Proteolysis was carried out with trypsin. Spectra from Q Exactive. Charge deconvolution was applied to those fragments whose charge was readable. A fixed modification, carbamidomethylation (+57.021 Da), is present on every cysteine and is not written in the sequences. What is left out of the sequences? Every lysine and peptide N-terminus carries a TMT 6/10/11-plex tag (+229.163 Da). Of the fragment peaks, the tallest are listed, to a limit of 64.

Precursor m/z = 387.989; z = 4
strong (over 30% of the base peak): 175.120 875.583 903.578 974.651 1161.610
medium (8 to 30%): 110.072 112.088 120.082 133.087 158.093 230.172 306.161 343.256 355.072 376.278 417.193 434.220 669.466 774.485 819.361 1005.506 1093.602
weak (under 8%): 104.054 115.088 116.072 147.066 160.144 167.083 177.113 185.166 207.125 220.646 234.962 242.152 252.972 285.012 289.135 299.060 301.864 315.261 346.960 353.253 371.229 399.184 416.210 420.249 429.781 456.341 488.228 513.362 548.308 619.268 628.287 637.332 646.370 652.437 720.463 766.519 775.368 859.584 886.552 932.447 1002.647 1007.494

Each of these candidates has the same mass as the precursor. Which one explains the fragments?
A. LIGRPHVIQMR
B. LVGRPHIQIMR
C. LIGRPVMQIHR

A

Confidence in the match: 99%
Fragment assignments:
104.054,imm M
110.072,imm H
112.088,imm R-17
158.093,y1-17
175.120,y1
230.172,whole tag
289.135,y2-17
301.864,b6^3+
306.161,y2
315.261,a1
343.256,b1
416.210,y3-18
417.193,y3-17
434.220,y3
456.341,b2
513.362,b3
646.370,y5
652.437,b4-17
669.466,b4
766.519,b5
875.583,a6
886.552,b6-17
903.578,b6
974.651,a7
1002.647,b7
1093.602,y9